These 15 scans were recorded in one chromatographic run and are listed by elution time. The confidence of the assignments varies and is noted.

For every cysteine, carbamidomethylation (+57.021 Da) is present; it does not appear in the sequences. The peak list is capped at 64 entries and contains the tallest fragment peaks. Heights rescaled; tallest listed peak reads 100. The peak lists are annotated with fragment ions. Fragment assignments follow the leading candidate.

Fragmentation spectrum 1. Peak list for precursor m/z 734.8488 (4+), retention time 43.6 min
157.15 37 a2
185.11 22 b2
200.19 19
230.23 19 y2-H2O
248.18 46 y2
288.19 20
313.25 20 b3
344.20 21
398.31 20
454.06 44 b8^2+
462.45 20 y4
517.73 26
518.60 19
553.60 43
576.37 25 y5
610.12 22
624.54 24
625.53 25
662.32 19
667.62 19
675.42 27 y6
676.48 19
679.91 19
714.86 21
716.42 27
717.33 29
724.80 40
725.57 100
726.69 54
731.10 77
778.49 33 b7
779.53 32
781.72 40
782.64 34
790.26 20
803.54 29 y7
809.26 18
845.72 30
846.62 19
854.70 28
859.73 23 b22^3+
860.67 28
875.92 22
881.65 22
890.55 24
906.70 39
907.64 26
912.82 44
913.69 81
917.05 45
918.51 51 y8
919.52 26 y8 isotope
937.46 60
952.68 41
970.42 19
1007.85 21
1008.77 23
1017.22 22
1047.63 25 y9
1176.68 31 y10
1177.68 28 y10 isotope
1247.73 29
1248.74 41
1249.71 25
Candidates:
1) ALQEAHQQTLDDLQM(ox)EEDKVNTLTK, carrying a sodium ion in place of a proton (+21.982 Da) at an undetermined site (very likely)
Protein: Myosin-4 (MYH4, Q9Y623)
Organism: Homo sapiens

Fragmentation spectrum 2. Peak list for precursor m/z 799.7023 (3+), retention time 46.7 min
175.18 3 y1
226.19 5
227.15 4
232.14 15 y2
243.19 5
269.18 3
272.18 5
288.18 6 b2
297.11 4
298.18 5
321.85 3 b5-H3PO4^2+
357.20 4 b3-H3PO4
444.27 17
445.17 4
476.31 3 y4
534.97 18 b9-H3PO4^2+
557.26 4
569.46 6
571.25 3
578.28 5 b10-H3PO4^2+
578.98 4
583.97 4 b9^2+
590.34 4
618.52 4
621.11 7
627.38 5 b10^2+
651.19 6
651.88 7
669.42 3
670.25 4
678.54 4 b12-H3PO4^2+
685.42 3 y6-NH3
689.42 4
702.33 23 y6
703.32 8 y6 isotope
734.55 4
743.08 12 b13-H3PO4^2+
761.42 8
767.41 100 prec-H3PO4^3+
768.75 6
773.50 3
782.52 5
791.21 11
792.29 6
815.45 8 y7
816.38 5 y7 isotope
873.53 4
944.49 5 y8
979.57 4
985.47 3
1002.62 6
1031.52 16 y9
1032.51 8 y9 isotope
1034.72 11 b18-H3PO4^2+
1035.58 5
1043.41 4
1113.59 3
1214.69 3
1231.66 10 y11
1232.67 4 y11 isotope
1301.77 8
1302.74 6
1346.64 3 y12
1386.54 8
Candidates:
1) RMS(ph)REPTLDSISELPEEDGR (likely)
2) RMSREPT(ph)LDSISELPEEDGR (long shot)
Protein: Obscurin (OBSCN, Q5VST9)
Organism: Homo sapiens

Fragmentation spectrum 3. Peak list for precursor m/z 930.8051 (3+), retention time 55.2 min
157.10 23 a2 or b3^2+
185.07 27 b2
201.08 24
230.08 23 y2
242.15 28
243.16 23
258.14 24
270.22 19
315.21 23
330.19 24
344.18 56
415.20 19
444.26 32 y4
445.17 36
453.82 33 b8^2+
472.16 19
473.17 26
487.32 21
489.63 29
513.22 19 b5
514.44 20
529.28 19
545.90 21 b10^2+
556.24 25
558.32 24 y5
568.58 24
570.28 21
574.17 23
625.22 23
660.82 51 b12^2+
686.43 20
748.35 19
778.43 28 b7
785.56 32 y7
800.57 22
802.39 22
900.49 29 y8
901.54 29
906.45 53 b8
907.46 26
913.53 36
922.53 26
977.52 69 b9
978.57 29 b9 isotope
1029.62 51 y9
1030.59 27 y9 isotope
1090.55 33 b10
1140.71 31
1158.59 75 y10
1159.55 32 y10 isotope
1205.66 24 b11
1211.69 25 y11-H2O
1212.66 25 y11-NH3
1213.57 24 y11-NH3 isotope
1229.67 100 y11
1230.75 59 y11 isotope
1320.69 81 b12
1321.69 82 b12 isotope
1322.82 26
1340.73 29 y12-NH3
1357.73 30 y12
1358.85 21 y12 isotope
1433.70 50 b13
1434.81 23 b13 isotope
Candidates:
1) ALQEAHQQALDDLQAEEDKVNTLT(-h2o)K (toss-up)
2) ALQEAHQQALDDLQAEEDKVNT(-h2o)LTK (long shot)
Protein: Myosin-7 (MYH7, P12883)
Organism: Homo sapiens

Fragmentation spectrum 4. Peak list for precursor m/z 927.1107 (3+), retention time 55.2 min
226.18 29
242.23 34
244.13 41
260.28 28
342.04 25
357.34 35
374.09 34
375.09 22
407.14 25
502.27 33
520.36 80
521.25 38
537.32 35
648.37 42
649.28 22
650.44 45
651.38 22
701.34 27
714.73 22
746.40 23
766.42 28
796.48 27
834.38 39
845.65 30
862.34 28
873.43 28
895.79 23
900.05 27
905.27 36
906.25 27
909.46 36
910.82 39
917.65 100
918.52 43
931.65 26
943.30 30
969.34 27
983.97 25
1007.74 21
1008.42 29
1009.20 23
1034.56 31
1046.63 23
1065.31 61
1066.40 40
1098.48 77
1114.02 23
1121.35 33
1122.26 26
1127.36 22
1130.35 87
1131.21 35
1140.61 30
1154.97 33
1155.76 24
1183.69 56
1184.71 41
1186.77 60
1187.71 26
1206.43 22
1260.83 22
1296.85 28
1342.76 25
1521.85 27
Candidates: no reliable match

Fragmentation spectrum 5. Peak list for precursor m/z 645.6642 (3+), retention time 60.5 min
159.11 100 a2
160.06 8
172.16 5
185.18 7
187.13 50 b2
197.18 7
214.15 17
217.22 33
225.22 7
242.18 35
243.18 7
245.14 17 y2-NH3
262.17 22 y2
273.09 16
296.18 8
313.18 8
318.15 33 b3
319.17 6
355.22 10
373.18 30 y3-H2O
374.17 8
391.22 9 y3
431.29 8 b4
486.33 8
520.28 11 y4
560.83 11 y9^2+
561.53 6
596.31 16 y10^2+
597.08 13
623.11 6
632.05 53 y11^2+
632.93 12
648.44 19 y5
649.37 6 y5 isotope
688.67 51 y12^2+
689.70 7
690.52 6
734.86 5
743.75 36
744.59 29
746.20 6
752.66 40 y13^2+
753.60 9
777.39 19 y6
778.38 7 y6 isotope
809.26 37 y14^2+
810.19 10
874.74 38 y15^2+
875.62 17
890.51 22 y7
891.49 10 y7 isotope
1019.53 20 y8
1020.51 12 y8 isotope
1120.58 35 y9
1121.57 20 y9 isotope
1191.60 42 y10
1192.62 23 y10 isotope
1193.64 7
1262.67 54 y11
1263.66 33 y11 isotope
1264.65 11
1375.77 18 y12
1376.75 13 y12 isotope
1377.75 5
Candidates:
1) SVMLQ(deam)IAATELEKEESR (likely)
2) SVMLQIAATELEKEESR via the M+1 peak (long shot)
Protein: Troponin I, fast skeletal muscle (TNNI2, P48788)
Organism: Homo sapiens

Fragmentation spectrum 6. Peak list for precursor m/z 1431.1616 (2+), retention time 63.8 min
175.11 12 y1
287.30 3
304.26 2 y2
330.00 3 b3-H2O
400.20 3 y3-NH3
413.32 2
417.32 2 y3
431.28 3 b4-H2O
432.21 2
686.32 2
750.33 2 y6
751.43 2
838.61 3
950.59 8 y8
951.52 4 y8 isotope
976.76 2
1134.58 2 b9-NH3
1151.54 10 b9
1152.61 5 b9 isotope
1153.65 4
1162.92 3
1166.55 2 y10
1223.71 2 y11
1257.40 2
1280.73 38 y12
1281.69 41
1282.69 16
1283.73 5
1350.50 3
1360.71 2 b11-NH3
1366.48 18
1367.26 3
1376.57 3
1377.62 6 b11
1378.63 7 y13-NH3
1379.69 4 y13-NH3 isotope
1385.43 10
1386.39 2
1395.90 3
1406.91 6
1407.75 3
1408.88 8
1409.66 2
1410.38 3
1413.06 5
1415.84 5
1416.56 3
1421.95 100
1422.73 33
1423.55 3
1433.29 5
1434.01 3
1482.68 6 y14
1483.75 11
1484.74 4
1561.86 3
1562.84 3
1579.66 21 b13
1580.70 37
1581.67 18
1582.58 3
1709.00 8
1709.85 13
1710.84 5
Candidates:
1) ESMTLCWSRPESDGGSEISGYIIER via the M+2 peak (near certain)
Protein: Titin (TTN, Q8WZ42)
Organism: Homo sapiens

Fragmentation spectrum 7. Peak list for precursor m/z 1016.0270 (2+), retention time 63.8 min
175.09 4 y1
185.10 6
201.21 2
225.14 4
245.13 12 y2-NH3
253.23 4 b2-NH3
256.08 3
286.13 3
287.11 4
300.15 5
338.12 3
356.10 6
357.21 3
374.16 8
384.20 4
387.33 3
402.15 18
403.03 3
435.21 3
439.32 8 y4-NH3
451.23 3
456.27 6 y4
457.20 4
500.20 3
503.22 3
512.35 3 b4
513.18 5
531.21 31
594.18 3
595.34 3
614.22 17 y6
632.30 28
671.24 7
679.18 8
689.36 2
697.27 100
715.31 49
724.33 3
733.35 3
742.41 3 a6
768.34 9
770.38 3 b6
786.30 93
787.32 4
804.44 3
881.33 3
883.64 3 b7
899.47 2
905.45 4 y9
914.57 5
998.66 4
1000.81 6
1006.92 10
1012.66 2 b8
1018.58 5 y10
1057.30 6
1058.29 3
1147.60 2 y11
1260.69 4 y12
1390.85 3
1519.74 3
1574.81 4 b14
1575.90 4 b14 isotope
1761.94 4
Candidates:
1) LRLEEELELGFSASPPSR via the M+1 peak (toss-up)

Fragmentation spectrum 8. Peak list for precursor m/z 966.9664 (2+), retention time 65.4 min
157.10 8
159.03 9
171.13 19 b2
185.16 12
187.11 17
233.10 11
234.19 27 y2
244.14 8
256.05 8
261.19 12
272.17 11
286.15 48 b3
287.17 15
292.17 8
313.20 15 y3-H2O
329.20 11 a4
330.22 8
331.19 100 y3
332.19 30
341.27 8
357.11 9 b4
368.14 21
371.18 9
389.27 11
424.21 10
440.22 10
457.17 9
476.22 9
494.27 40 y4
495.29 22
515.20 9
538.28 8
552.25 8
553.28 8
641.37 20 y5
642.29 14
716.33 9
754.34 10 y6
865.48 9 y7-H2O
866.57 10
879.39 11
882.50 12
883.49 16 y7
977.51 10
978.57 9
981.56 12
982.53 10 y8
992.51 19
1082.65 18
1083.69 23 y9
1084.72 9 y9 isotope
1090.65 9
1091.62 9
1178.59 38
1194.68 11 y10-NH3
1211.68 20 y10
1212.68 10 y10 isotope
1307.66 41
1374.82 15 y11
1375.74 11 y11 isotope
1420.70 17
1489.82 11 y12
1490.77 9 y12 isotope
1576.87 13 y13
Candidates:
1) GIDASDYQTVQ(deam)IFYPSK (very likely)
2) GIDASDYQ(deam)TVQIFYPSK (long shot)
Mass error: +1.5 ppm
Protein: Prolyl endopeptidase (PREP, P48147)
Organism: Homo sapiens

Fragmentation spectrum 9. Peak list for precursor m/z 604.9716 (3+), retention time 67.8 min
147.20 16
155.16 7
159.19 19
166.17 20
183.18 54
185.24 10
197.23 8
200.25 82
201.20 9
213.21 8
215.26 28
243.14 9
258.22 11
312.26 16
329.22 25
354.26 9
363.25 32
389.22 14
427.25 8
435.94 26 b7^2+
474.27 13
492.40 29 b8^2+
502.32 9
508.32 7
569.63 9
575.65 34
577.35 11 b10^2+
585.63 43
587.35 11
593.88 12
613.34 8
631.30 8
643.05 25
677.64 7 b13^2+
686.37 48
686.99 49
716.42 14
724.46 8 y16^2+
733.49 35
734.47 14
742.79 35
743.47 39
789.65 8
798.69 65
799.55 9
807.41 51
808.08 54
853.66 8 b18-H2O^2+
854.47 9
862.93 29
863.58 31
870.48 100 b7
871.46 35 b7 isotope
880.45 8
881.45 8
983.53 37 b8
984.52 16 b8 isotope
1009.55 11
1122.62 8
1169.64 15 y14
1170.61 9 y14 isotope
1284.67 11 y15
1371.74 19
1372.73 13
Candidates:
1) SYDYDLIIIGGGSGGLAAA (toss-up)
2) AEQEEEFISNTLFKK (long shot)

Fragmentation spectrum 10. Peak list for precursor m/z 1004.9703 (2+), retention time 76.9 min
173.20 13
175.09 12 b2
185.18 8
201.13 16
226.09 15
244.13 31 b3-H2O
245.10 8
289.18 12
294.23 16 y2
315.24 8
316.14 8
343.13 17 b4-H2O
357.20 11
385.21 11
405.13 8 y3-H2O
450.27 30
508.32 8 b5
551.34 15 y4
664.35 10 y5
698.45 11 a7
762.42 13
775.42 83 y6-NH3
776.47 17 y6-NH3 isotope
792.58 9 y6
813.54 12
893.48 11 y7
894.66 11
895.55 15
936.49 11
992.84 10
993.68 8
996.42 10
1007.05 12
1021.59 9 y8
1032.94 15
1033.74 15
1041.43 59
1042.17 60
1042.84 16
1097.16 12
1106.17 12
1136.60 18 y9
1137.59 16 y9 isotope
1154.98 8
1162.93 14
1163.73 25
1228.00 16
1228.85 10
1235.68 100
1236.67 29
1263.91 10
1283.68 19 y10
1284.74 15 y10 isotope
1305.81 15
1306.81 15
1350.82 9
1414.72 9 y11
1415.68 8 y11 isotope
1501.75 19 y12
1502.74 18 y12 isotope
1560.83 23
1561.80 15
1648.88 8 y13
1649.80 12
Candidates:
1) SSSVFSMFDQTQIQEFK (near certain)
Mass error: +0.6 ppm
Protein: Myosin regulatory light chain 11 (MYL11, Q96A32)
Organism: Homo sapiens

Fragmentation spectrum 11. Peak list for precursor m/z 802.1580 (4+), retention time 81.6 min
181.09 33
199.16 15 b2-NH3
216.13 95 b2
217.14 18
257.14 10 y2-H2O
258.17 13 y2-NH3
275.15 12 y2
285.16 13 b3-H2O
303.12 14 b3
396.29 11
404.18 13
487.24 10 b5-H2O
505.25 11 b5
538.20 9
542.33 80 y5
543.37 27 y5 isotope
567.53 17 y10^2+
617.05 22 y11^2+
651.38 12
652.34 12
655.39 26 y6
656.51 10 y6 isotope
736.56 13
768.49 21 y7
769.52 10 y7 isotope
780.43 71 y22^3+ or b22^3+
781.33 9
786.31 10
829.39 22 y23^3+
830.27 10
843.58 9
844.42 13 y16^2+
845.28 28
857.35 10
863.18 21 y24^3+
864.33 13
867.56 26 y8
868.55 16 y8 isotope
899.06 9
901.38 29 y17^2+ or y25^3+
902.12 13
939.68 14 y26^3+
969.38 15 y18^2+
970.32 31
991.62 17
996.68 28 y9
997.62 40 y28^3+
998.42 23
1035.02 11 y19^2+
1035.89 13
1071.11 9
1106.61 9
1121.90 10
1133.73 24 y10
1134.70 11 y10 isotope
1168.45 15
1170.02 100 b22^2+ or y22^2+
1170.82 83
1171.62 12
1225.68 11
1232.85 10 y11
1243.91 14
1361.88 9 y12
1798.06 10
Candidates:
1) SQSSN(deam)DTFPTAMHIAAAIEVHEVLLPGLQK (likely)

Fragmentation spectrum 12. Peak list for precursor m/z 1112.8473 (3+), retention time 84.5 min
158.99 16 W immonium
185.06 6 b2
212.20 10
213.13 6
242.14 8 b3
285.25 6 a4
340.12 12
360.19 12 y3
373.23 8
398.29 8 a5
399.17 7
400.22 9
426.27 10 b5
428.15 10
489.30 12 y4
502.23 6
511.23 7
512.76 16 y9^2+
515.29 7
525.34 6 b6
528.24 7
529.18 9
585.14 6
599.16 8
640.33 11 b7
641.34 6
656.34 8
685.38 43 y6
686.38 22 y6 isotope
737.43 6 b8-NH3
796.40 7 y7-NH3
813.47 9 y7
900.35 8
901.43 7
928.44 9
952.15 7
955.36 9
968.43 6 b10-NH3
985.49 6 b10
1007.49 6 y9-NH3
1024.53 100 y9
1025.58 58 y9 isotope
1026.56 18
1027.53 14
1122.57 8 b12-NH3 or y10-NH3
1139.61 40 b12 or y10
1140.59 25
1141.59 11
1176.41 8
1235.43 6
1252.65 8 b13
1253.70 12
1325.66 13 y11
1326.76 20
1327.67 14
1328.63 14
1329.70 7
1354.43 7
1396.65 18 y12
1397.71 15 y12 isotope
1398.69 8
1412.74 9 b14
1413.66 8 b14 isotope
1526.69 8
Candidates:
1) ALGALVDNCAPGLCPDWEAWDPNQPVENAR via the M+1 peak (likely)
2) ALGALVDNCAPGLCPDWEAWDPN(deam)QPVENAR (long shot)
Protein: Filamin-C (FLNC, Q14315)
Organism: Homo sapiens

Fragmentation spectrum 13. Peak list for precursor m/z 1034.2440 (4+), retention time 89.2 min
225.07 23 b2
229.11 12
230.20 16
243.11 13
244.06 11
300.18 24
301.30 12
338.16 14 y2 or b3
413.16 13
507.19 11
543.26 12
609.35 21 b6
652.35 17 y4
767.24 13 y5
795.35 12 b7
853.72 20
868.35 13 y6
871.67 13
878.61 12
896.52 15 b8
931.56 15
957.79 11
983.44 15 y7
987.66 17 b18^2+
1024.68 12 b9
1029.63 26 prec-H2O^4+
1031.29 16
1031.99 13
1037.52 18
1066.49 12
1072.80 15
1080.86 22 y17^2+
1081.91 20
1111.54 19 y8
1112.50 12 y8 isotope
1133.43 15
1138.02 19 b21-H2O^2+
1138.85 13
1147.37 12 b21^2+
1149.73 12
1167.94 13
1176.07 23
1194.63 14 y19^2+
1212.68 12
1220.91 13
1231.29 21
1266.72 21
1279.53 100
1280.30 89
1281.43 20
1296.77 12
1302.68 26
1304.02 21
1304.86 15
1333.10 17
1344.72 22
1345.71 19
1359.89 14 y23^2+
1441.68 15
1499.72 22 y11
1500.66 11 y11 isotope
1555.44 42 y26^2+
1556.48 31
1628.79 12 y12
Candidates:
1) HSISLAWTKPMYDGGTDIVGYVLEMQEKDTDQWYR via the M+1 peak (likely)
2) HSISLAWTKPMYDGGTDIVGYVLEMQ(deam)EKDTDQWYR (long shot)

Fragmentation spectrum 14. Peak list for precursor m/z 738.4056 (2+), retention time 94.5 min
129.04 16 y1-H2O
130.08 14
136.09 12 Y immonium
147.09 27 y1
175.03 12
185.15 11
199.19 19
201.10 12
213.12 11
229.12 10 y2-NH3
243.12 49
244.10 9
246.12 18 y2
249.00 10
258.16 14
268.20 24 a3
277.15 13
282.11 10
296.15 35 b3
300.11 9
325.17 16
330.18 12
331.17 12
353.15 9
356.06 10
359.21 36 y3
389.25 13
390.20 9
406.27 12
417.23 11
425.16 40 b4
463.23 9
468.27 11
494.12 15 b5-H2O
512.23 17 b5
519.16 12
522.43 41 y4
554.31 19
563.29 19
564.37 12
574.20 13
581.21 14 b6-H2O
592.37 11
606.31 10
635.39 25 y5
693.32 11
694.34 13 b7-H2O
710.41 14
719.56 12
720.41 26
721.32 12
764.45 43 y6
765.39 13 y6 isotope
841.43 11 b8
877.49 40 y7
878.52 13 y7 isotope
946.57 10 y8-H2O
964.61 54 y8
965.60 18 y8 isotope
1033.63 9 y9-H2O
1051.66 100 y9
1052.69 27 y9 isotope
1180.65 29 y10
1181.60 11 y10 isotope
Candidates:
1) E(-h2o)ALESSLELYLVK (likely)
2) EALE(-h2o)SSLELYLVK (long shot)
Protein: Titin (TTN, Q8WZ42)
Organism: Homo sapiens

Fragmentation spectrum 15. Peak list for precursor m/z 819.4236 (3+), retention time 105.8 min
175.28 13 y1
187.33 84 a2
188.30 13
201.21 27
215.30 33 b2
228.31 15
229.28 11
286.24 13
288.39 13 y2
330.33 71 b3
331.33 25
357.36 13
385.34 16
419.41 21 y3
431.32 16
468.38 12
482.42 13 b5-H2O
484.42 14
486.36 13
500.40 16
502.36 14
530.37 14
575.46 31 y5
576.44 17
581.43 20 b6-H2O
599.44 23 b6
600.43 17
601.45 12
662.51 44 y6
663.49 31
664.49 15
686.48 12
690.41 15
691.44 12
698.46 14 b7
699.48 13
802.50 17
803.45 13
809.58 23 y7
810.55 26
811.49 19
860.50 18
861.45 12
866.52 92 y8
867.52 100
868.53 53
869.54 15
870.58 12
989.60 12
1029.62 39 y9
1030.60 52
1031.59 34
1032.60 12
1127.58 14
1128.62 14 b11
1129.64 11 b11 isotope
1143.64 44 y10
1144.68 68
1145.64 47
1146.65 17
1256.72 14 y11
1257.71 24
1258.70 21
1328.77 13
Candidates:
1) TIDIGVVTAEEALNYGFSGVMLR via the M+1 peak (likely)
2) TIDIGVVTAEEALN(deam)YGFSGVMLR (long shot)
Protein: NADH dehydrogenase [ubiquinone] iron-sulfur protein 2, mitochondrial (NDUFS2, O75306)
Organism: Homo sapiens

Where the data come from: In terms of species, the sample is from Homo sapiens. Sample details: material: skeletal muscle biopsy; clinical group: healthy (no neuromuscular disorder); extract: whole tissue protein lysate, tryptic digest. Digestion was done with trypsin. The peptide ions were fragmented by HCD; the mass spectrometer was Orbitrap Fusion Lumos. Fragment masses are of low resolution, good to about 0.5 m/z.